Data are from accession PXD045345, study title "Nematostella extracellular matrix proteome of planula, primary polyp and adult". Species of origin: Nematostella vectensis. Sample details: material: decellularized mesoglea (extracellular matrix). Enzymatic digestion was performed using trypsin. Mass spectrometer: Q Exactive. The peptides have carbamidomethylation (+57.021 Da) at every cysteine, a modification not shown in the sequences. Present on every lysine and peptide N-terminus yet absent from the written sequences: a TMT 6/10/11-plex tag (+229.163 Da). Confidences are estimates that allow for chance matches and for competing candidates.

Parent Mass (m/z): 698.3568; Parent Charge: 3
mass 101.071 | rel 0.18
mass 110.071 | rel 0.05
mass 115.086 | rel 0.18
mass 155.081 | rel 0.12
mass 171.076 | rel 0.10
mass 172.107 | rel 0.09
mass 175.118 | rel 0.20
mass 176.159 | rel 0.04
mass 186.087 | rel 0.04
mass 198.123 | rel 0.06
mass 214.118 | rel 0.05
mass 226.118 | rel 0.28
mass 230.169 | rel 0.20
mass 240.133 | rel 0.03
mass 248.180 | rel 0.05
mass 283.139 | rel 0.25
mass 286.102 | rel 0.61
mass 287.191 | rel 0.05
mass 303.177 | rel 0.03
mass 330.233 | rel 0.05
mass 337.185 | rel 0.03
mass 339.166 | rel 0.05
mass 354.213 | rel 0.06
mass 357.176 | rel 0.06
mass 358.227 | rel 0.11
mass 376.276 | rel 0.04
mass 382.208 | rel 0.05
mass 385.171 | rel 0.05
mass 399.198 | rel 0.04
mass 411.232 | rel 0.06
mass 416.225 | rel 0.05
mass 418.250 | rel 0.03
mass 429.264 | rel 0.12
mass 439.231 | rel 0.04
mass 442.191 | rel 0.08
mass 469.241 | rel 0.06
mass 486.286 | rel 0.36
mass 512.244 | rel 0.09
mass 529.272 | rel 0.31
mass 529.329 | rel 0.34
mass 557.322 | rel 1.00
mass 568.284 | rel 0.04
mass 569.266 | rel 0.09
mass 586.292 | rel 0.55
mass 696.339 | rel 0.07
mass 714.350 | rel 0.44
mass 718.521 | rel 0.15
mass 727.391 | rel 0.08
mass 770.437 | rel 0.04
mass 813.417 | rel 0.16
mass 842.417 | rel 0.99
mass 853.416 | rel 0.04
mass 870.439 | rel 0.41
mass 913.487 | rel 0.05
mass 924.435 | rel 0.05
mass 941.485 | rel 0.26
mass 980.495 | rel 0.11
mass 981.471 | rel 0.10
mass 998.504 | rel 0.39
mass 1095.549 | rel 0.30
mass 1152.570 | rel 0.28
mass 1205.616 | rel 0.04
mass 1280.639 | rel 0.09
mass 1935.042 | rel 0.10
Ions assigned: 101.071 is imm Q, 155.081 is GP internal, 171.076 is P(ox)G internal, 175.118 is y1+, 186.087 is QG internal, 198.123 is PQ-CO internal, 226.118 is PQ internal, 230.169 is tag ion, 283.139 is GPQ internal, 286.102 is P(ox)GD internal, 287.191 is b1+, 303.177 is y3+, 330.233 is a2+, 358.227 is b2+, 382.208 is VGPQ internal, 385.171 is P(ox)GDV internal, 399.198 is y4-NH3+, 416.225 is y4+, 429.264 is b3+, 442.191 is P(ox)GDVG internal, 486.286 is b4+, 512.244 is y5-NH3+, 529.272 is y5+, 529.329 is a5+, 557.322 is b5+, 569.266 is y6-NH3+, 586.292 is y6+, 714.350 is y7+, 727.391 is b7+, 813.417 is y8+, 842.417 is b8+, 853.416 is y9-NH3+, 870.439 is y9+, 913.487 is a9+, 941.485 is b9+, 980.495 is b10-H2O+, 981.471 is y10-NH3+, 998.504 is b10+, 1095.549 is b11+, 1152.570 is y12+, 1205.616 is b12-H2O+, 1280.639 is b13+
Best match: GAAGAP(ox)GDVGPQGVQGP(ox)P(ox)GAR
Confidence: 75%
Could also be: something else 25%